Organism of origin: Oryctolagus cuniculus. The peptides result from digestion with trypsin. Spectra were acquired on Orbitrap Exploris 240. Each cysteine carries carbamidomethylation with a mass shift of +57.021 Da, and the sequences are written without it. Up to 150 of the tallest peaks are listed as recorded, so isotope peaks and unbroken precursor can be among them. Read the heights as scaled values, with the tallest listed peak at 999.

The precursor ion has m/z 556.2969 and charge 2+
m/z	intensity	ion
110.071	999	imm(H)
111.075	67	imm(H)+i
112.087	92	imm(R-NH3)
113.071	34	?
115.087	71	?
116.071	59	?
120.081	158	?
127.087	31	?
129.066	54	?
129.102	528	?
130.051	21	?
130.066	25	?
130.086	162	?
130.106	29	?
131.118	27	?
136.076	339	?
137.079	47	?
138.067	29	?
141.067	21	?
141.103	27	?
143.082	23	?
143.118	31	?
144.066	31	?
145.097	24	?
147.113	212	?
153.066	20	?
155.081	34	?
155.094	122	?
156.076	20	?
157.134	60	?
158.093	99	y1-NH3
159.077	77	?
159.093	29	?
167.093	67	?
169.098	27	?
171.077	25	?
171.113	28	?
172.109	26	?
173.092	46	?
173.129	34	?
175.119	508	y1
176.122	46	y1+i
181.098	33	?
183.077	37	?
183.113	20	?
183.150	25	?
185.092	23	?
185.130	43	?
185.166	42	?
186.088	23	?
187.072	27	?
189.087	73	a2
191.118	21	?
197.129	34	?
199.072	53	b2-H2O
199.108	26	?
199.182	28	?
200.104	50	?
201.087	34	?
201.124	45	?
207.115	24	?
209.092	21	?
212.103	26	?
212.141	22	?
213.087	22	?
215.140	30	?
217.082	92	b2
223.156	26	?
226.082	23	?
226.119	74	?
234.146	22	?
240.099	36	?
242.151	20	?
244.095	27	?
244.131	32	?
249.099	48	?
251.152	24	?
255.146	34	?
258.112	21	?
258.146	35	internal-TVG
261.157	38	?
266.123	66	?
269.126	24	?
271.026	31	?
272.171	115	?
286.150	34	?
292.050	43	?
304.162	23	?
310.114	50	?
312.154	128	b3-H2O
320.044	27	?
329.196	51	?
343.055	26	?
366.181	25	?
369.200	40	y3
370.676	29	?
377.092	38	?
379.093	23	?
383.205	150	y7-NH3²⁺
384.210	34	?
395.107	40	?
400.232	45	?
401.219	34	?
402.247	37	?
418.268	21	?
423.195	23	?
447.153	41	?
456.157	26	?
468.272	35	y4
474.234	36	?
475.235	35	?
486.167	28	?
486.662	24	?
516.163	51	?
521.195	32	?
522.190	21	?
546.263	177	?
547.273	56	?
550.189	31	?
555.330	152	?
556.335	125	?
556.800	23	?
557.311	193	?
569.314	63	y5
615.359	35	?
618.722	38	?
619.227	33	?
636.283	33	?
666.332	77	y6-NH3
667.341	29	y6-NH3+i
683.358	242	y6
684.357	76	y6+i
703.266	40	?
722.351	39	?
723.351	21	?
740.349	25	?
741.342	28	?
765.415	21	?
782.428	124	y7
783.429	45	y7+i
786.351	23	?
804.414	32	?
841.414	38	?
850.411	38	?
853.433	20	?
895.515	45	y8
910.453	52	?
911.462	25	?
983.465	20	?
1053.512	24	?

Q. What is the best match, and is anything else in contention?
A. DTLVNTVGHR
Conf.: 0.99

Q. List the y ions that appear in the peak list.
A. y1, y3, y4, y5, y6, y7 and y8.

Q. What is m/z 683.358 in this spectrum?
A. Peak m/z 683.358 -> y6: the last 6 residues (NTVGHR), charge 1+.

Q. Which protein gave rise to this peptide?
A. Enoyl-CoA delta isomerase 1, mitochondrial (ECI1, G1U0Y6), residues 132 to 141.